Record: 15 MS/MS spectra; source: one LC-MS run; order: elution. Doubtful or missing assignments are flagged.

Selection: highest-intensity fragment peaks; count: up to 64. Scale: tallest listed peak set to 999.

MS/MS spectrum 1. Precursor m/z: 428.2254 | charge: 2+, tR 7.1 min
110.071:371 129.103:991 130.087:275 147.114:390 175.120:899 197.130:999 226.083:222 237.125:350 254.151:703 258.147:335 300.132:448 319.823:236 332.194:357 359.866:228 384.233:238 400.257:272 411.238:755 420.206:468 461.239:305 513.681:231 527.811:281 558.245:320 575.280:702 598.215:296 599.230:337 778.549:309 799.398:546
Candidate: no confident match

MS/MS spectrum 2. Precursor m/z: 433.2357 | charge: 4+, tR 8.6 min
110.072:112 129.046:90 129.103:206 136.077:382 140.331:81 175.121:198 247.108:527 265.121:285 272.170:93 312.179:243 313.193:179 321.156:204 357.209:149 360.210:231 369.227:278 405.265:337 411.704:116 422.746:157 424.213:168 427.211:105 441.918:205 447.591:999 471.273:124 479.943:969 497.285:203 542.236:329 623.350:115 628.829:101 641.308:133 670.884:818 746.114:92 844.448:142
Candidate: EYPPERPVHKQPPR, probability 95%
Fragment matches:
110.072 112 immonium H
129.046 90 ?
129.103 206 ?
136.077 382 immonium Y
140.331 81 ?
175.121 198 y1
247.108 527 ?
265.121 285 a2
272.170 93 y2
312.179 243 ?
313.193 179 y5²⁺
321.156 204 ?
357.209 149 ?
360.210 231 y12⁴⁺
369.227 278 y3
405.265 337 ?
411.704 116 ?
422.746 157 y7-NH3²⁺
424.213 168 ?
427.211 105 ?
441.918 205 ?
447.591 999 y11³⁺
471.273 124 y8-NH3²⁺
479.943 969 y12³⁺
497.285 203 y4
542.236 329 ?
623.350 115 ?
628.829 101 ?
641.308 133 ?
670.884 818 y11²⁺
746.114 92 ?
844.448 142 ?

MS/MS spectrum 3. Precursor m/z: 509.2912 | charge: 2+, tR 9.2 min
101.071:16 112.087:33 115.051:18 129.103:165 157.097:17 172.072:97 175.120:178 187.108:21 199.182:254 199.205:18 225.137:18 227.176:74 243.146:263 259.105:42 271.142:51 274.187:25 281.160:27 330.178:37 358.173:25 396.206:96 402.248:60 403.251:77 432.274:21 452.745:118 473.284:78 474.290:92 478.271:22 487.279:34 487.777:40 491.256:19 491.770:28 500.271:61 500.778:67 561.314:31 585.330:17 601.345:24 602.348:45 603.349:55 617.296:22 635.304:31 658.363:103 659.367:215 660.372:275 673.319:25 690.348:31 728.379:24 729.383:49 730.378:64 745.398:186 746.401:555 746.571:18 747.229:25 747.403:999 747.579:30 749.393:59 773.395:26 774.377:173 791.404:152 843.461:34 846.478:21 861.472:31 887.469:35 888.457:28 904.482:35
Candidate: IITEETRR, probability 90%
Fragment matches:
101.071 16 ?
112.087 33 immonium R-NH3
115.051 18 ?
129.103 165 ?
157.097 17 ?
172.072 97 ?
175.120 178 y1
187.108 21 ?
199.182 254 a2
199.205 18 ?
225.137 18 ?
227.176 74 b2
243.146 263 ?
259.105 42 ?
271.142 51 ?
274.187 25 ?
281.160 27 y4²⁺
330.178 37 ?
358.173 25 ?
396.206 96 y6²⁺
402.248 60 ?
403.251 77 ?
432.274 21 y3
452.745 118 y7²⁺
473.284 78 ?
474.290 92 ?
478.271 22 ?
487.279 34 ?
487.777 40 ?
491.256 19 ?
491.770 28 ?
500.271 61 ?
500.778 67 p-NH3²⁺
561.314 31 y4
585.330 17 ?
601.345 24 ?
602.348 45 ?
603.349 55 ?
617.296 22 ?
635.304 31 ?
658.363 103 ?
659.367 215 ?
660.372 275 ?
673.319 25 ?
690.348 31 y5
728.379 24 ?
729.383 49 ?
730.378 64 ?
745.398 186 ?
746.401 555 ?
746.571 18 ?
747.229 25 ?
747.403 999 ?
747.579 30 ?
749.393 59 ?
773.395 26 y6-H2O
774.377 173 y6-NH3
791.404 152 y6
843.461 34 b7
846.478 21 ?
861.472 31 ?
887.469 35 y7-NH3
888.457 28 ?
904.482 35 y7
Another precursor seems to contribute: GGGVSGQAGAVR (2+, m/z 508.27): b2 115.05, b3 172.07, b4 271.14, y2 274.19, b5 358.17, y4 402.25, y5 473.28, y6 601.35, y7 658.36, y8 745.40

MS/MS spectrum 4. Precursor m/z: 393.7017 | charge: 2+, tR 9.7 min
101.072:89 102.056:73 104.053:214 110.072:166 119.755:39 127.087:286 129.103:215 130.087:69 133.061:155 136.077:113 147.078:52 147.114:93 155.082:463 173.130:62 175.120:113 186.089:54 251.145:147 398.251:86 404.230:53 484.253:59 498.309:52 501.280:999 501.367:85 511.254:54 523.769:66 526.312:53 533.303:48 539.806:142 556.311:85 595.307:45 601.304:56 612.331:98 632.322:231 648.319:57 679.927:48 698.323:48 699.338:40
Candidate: none found

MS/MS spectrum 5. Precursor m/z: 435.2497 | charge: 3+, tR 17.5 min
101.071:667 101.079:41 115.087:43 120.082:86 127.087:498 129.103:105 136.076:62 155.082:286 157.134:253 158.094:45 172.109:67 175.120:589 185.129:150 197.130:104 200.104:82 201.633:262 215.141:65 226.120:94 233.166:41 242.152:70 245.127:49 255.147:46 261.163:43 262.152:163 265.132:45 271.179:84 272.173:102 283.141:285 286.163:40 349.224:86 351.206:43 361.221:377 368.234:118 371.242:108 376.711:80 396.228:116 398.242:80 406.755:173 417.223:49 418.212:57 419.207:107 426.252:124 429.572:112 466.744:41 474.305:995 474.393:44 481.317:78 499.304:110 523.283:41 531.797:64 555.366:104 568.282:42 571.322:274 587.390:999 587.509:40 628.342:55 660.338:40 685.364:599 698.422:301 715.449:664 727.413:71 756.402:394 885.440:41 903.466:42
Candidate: none found

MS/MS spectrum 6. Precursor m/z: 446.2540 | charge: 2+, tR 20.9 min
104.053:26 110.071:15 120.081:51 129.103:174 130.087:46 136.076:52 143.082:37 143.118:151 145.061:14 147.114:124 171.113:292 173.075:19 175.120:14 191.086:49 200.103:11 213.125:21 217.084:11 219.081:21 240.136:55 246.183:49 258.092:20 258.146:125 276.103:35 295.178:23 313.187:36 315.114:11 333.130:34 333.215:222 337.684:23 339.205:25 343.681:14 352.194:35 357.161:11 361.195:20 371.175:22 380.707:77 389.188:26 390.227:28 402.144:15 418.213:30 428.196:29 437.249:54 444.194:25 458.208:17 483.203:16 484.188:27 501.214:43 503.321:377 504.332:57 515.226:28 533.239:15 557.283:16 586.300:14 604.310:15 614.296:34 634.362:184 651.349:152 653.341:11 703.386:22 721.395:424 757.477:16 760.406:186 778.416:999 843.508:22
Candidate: not identified

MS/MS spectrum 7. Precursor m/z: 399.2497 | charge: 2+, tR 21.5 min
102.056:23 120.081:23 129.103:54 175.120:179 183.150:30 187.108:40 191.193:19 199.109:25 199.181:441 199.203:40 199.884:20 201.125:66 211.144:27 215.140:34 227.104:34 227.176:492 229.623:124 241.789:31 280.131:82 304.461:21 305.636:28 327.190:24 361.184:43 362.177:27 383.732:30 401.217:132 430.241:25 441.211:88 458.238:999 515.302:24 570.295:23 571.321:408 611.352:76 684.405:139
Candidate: ILIPGER, probability 80%
Fragment matches:
102.056 23 immonium E
120.081 23 ?
129.103 54 ?
175.120 179 y1
183.150 30 internal IP-CO
187.108 40 ?
191.193 19 ?
199.109 25 ?
199.181 441 a2
199.203 40 ?
199.884 20 ?
201.125 66 ?
211.144 27 internal IP
215.140 34 ?
227.104 34 ?
227.176 492 b2
229.623 124 y4²⁺
241.789 31 ?
280.131 82 ?
304.461 21 ?
305.636 28 ?
327.190 24 ?
361.184 43 y3
362.177 27 ?
383.732 30 ?
401.217 132 ?
430.241 25 ?
441.211 88 y4-NH3
458.238 999 y4
515.302 24 ?
570.295 23 ?
571.321 408 y5
611.352 76 ?
684.405 139 y6

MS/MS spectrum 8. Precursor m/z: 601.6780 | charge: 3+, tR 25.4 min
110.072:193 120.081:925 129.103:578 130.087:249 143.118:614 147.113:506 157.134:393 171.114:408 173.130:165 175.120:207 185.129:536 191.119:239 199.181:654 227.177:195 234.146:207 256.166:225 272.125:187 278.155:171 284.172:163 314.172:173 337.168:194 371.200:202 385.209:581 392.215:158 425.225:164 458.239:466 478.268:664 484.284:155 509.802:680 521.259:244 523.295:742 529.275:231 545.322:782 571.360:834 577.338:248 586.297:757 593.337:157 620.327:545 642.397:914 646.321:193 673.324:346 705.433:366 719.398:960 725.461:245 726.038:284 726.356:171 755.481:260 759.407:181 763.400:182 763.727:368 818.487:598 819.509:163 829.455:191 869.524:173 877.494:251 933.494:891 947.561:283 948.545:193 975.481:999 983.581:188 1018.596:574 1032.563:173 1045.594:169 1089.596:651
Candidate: no reliable match
Several fragments fit a peptide of similar m/z: IAAELKVPFSK (2+, m/z 601.86): y1 147.11, b2 185.13, y2 234.15, b3 256.17, b4 385.21, y4 478.27, y5 577.34, y6 705.43, b7 725.46, y8 947.56, y9 1018.60

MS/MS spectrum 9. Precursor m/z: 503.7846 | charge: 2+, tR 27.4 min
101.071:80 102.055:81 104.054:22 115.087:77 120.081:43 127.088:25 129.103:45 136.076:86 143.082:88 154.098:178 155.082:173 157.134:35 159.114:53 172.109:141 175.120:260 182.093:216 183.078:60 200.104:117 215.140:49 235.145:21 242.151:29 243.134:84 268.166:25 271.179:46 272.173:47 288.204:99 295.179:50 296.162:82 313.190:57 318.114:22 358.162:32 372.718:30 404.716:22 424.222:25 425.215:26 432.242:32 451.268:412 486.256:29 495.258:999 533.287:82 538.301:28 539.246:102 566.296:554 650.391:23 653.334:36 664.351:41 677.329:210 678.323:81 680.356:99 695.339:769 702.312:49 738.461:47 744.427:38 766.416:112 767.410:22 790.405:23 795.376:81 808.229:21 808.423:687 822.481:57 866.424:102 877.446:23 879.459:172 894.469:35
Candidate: not identified

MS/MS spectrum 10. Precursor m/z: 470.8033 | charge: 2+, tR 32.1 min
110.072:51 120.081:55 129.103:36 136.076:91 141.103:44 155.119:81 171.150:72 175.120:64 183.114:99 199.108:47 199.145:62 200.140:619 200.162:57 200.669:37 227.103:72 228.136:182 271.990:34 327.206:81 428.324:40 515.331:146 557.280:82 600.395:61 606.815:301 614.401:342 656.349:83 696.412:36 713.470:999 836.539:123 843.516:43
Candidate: NIVVNLLR, probability 75%
Fragment matches:
110.072 51 ?
120.081 55 ?
129.103 36 ?
136.076 91 ?
141.103 44 ?
155.119 81 ?
171.150 72 internal VV-CO
175.120 64 y1
183.114 99 ?
199.108 47 ?
199.145 62 internal VV
200.140 619 a2
200.162 57 ?
200.669 37 ?
227.103 72 ?
228.136 182 b2
271.990 34 ?
327.206 81 b3
428.324 40 ?
515.331 146 y4
557.280 82 ?
600.395 61 ?
606.815 301 ?
614.401 342 y5
656.349 83 ?
696.412 36 ?
713.470 999 y6
836.539 123 ?
843.516 43 ?

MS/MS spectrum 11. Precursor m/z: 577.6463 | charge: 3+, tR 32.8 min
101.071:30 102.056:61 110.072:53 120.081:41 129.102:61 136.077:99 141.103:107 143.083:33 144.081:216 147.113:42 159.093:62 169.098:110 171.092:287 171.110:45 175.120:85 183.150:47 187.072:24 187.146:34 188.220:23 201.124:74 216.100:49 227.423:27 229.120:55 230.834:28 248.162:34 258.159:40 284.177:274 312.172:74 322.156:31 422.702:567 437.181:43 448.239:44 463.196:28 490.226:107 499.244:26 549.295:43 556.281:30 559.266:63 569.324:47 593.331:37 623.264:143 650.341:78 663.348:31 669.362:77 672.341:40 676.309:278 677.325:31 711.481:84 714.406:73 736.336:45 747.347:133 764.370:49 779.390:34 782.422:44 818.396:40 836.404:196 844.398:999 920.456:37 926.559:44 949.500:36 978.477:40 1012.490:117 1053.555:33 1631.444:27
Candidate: VAQEIAGLLGETTAETK, probability 90%
Fragment matches:
101.071 30 immonium Q
102.056 61 immonium E
110.072 53 ?
120.081 41 ?
129.102 61 y1-H2O
136.077 99 ?
141.103 107 ?
143.083 33 ?
144.081 216 ?
147.113 42 y1
159.093 62 ?
169.098 110 ?
171.092 287 ?
171.110 45 b2
175.120 85 ?
183.150 47 ?
187.072 24 ?
187.146 34 ?
188.220 23 ?
201.124 74 ?
216.100 49 ?
227.423 27 ?
229.120 55 ?
230.834 28 ?
248.162 34 y2
258.159 40 ?
284.177 274 ?
312.172 74 ?
322.156 31 ?
422.702 567 ?
437.181 43 ?
448.239 44 y4
463.196 28 ?
490.226 107 ?
499.244 26 ?
549.295 43 y5
556.281 30 ?
559.266 63 ?
569.324 47 ?
593.331 37 ?
623.264 143 ?
650.341 78 y6
663.348 31 ?
669.362 77 b7
672.341 40 ?
676.309 278 ?
677.325 31 ?
711.481 84 ?
714.406 73 ?
736.336 45 ?
747.347 133 ?
764.370 49 ?
779.390 34 y7
782.422 44 ?
818.396 40 y8-H2O
836.404 196 y8
844.398 999 ?
920.456 37 ?
926.559 44 ?
949.500 36 y9
978.477 40 ?
1012.490 117 ?
1053.555 33 ?
1631.444 27 ?

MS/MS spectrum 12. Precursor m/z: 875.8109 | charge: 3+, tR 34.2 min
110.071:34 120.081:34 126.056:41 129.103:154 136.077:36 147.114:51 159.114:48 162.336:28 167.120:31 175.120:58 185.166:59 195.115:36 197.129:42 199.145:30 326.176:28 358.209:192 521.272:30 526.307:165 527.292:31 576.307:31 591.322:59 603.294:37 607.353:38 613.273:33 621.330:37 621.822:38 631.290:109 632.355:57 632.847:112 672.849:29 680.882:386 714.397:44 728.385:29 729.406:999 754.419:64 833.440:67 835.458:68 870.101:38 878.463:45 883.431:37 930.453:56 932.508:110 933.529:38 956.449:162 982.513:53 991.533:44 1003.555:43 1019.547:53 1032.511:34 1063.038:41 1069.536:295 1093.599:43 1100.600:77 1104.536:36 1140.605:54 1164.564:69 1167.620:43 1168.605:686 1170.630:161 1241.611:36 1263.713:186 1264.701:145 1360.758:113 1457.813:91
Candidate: unidentified

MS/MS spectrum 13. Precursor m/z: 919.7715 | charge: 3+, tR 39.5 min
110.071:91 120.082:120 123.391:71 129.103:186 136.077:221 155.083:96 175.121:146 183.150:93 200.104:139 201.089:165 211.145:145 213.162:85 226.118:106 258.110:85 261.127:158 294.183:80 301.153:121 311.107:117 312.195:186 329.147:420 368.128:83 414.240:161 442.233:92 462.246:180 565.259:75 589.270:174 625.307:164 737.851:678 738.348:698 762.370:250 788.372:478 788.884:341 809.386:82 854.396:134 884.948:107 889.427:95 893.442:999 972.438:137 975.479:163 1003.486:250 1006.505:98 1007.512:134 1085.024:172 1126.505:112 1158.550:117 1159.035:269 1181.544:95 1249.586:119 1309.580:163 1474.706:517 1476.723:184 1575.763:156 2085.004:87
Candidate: no reliable match

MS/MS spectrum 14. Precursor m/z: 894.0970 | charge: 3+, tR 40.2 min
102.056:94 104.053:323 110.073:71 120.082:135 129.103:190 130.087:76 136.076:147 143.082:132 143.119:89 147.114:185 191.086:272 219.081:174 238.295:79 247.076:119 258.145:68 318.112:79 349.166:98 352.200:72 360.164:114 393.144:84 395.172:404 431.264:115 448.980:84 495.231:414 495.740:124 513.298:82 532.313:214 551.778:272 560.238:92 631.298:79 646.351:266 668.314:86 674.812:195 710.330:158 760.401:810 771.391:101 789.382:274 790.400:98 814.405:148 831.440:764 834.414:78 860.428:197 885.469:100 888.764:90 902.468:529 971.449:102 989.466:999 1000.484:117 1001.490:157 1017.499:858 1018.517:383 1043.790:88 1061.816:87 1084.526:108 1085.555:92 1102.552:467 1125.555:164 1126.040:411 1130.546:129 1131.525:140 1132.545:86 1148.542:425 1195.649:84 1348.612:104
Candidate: no reliable match

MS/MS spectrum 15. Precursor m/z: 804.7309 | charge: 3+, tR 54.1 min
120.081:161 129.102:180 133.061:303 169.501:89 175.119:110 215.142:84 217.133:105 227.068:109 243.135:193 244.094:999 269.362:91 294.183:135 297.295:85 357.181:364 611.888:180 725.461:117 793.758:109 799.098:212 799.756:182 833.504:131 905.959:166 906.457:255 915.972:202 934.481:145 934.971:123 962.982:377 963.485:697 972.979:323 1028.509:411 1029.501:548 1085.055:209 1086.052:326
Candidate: unassigned

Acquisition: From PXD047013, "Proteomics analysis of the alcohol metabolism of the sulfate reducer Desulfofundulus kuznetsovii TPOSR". The origin of the sample is Desulfofundulus sp. TPOSR. Experimental condition: strain: TPOSR (DSM 110707); genome: GCF_011393055.1; material: cells; treatment: lactate (20 mM) as electron donor; time: mid-exponential phase. The digestion used trypsin. Spectra were acquired by HCD fragmentation; the instrument was Orbitrap Exploris 480.